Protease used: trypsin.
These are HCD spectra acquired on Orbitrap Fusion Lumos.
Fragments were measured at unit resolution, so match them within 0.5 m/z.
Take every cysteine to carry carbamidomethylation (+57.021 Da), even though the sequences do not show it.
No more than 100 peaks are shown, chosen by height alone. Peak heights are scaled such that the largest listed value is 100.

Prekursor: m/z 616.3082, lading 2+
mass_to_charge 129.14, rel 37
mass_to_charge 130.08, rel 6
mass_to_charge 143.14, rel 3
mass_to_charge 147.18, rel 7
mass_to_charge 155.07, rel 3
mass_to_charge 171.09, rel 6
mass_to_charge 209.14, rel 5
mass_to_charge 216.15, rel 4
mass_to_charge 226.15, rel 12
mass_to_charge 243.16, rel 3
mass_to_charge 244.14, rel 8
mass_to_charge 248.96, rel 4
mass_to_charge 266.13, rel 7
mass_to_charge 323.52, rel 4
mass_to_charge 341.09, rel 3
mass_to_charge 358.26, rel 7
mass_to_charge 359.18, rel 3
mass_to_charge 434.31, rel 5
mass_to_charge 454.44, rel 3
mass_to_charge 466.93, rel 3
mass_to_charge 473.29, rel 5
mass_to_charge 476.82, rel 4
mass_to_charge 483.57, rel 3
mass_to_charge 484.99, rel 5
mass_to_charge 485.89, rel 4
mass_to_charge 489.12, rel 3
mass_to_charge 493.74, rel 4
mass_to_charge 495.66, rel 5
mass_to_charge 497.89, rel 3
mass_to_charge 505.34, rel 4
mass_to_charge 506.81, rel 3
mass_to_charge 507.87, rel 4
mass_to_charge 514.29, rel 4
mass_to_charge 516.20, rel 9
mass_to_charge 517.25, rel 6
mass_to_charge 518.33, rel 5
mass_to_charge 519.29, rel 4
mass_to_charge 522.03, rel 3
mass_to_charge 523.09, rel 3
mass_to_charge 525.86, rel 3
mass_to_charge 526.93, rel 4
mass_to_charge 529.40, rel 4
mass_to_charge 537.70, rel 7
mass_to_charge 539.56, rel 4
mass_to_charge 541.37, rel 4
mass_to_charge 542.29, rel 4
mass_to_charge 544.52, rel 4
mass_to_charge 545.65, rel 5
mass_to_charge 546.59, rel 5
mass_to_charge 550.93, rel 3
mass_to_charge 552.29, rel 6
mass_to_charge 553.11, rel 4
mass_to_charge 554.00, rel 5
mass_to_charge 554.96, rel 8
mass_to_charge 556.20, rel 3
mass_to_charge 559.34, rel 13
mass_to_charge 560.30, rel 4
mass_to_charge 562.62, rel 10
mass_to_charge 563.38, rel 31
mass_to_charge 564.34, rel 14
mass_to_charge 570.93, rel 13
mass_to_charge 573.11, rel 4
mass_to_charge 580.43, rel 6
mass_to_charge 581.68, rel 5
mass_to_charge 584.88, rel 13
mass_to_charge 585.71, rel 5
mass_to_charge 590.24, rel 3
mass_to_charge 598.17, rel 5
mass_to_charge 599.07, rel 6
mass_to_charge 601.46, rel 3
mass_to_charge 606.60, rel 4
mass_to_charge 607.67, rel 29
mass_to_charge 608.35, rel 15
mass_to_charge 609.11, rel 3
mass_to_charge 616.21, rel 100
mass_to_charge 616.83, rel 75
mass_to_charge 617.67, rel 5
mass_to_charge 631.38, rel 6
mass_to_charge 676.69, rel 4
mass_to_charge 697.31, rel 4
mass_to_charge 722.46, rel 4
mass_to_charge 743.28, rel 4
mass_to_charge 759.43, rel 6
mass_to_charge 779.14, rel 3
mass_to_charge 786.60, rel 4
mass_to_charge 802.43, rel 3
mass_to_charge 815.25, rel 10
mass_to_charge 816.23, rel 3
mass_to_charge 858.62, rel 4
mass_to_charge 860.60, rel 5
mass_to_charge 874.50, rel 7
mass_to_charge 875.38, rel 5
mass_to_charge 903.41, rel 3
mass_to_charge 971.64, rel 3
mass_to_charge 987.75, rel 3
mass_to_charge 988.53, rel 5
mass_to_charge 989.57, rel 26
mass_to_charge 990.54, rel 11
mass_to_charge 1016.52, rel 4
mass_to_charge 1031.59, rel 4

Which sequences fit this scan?
NKDDKLCGGPK 99%

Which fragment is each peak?
147.18	y1
244.14	y2
518.33	y5
631.38	y6
759.43	y7
989.57	y9
559.34	y10++
243.16	b2
473.29	b4
988.53	b9
129.14	y1-H2O
607.67	p-H2O++
990.54	y9 13C

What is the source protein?
Integrin beta (A0A913YC70), residues 553 to 563.

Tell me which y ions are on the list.
y1, y2, y5, y6, y7, y9 and y10.

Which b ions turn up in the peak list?
b2, b4 and b9.